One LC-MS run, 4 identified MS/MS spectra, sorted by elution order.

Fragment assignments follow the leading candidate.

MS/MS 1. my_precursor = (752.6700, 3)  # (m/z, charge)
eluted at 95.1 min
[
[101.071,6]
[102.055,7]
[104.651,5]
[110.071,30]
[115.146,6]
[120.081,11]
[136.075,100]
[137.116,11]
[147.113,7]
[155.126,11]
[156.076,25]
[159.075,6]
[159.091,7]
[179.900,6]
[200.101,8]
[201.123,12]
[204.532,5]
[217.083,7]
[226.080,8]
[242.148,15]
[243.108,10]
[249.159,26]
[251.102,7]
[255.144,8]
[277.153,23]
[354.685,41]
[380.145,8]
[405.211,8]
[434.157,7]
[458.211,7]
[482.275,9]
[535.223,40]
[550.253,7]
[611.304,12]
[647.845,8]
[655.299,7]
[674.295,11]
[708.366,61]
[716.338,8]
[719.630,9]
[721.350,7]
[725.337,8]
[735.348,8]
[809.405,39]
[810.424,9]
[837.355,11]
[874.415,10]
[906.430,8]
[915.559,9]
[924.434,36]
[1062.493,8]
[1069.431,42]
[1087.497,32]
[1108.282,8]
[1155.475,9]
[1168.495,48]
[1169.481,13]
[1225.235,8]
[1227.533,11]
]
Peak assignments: y1 at 156.076, y2 at 255.144, y4 at 482.275, y5 at 611.304, y6 at 708.366, y6 2+ at 354.685, y7 at 809.405, y7 2+ at 405.211, y8 at 924.434, y9 at 1087.497, b2 at 243.108, b9 at 1069.431, b9 2+ at 535.223, b10 at 1168.495, y8-H2O at 906.430, b2-NH3 at 226.080, ES internal at 217.083, YDT internal at 380.145, immonium Q at 101.071, immonium E at 102.055, immonium H at 110.071, immonium Y at 136.075
Suggested sequence: NQNVHMESEVYDTPENIVH isolated at M+1
Reliability: 0.90
Protein's organism: Homo sapiens
Observed mass: 2254.988 Da (M+1 peak)
Order not fixed by the main ion series: N1-Q2, N3-E9, N16-I17

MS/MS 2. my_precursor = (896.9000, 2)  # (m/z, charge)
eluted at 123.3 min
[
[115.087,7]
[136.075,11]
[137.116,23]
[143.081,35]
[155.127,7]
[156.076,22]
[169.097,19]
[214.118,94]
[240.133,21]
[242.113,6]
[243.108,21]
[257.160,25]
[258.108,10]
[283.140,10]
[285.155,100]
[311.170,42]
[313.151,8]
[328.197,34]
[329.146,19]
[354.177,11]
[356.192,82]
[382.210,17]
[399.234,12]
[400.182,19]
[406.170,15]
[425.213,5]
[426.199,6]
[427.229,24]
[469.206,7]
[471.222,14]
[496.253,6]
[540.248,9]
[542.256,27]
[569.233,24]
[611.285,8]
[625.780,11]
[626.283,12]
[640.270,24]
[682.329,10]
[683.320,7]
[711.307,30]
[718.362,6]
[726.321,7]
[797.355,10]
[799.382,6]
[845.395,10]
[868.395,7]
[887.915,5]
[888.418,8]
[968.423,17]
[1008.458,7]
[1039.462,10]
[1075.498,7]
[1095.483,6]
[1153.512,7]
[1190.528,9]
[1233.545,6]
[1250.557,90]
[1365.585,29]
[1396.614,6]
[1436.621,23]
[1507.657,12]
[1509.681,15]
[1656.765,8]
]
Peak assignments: y1 at 156.076, y2 at 243.108, y3 at 406.170, y4 at 569.233, y5 at 640.270, y6 at 711.307, y8 at 968.423, y9 at 1039.462, y10 at 1153.512, y11 at 1250.557, y11 2+ at 625.780, y12 at 1365.585, y13 at 1436.621, y14 at 1507.657, b2 at 143.081, b3 at 214.118, b4 at 285.155, b5 at 356.192, b6 at 427.229, b7 at 542.256, a2 at 115.087, a4 at 257.160, a5 at 328.197, a6 at 399.234, AAD internal at 258.108, PNA internal at 283.140, AAAD internal at 329.146, PNAA internal at 354.177, AAYY internal at 469.206, immonium Y at 136.075, y11 2+ isotope at 626.283
Suggested sequence: AAAAAADPNAAWAAYYSH isolated at M+1
Reliability: 0.90
Protein's organism: Homo sapiens
Observed mass: 1791.785 Da (M+1 peak)
Order not fixed by the main ion series: A11-W12

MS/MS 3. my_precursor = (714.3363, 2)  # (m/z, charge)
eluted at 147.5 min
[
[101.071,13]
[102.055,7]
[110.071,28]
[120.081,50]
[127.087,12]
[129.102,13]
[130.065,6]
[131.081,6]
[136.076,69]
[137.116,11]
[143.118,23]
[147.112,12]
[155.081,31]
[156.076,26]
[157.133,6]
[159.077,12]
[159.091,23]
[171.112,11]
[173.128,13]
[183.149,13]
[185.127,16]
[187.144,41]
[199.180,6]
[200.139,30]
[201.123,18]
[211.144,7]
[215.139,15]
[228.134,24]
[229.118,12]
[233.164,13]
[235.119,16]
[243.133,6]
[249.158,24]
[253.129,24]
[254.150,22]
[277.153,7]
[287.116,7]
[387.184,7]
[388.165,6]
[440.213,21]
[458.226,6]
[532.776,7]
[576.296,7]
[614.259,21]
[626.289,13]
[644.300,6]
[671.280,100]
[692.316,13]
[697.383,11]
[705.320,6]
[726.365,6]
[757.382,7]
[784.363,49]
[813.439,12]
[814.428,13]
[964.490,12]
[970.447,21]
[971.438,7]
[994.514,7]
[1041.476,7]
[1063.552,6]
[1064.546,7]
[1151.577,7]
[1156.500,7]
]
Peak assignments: y1 at 156.076, y2 at 287.116, y3 at 388.165, y5 at 614.259, y6 at 671.280, y7 at 784.363, y8 at 970.447, y9 at 1041.476, y10 at 1156.500, b2 at 159.077, b4 at 387.184, b5 at 458.226, b6 at 644.300, b7 at 757.382, b3-H2O at 254.150, b5-H2O at 440.213, b6-H2O at 626.289, a2 at 131.081, prec-H2O 2+ at 705.320, immonium E at 102.055, immonium H at 110.071, immonium W at 159.091
Suggested sequence: GTLDAWIGPETMH
Reliability: 0.99
Protein's organism: Homo sapiens
Observed mass: 1426.658 Da
Order not fixed by the main ion series: G1-T2, P9-E10

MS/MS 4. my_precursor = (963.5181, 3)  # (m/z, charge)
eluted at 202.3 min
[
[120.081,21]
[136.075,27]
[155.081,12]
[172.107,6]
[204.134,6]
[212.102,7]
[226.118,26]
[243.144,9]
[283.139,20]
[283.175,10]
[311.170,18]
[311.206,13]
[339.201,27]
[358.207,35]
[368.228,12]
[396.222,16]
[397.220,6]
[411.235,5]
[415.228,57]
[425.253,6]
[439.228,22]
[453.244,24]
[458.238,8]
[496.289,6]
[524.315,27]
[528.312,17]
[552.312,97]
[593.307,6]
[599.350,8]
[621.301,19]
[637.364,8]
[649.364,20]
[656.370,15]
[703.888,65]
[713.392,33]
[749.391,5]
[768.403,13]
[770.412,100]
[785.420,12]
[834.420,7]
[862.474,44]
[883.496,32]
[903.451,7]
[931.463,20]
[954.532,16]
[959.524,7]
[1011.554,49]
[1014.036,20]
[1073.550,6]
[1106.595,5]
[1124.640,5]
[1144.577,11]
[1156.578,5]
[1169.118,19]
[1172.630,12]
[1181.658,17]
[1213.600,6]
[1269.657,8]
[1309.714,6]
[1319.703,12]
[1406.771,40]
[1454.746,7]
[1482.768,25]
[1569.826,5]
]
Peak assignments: y2 at 204.134, y4 at 358.207, y5 at 415.228, y6 at 528.312, y7 at 599.350, y8 at 656.370, y9 at 713.392, y10 at 770.412, y11 at 883.496, y12 at 954.532, y13 at 1011.554, y14 at 1124.640, y15 at 1181.658, y17 at 1309.714, y18 at 1406.771, y18 2+ at 703.888, y19 at 1569.826, y19 2+ at 785.420, y24 2+ at 1014.036, y28 2+ at 1169.118, b4 at 311.170, b6 at 439.228, b7 at 552.312, b8 at 649.364, b11 at 862.474, b12 at 959.524, b15 at 1172.630, b16 at 1319.703, b17 at 1482.768, y3-H2O at 243.144, a4 at 283.175, a6 at 411.235, a7 at 524.315, PG internal at 155.081, PGG internal at 212.102, PGA internal at 226.118, PGAG internal at 283.139, PGAI internal at 339.201, PGAGL internal at 396.222, PGAGLG internal at 453.244, PGGVF internal at 458.238, PGGVFY internal at 621.301, immonium F at 120.081, immonium Y at 136.075
Suggested sequence: GGVPGAIPGGVPGGVFYPGAGLGALGGGALGPGGK
Reliability: 0.98
Protein's organism: Homo sapiens
Observed mass: 2887.532 Da
Order not fixed by the main ion series: G1-P4, G5-A6, G9-V11, G13-V15, G19-A20, P32-G33, G34-K35

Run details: Origin (species): Homo sapiens. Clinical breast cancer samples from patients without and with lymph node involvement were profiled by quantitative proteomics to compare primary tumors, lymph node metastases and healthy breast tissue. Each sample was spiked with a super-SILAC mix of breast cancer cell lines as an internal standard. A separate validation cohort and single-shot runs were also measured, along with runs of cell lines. The data were collected using HCD fragmentation.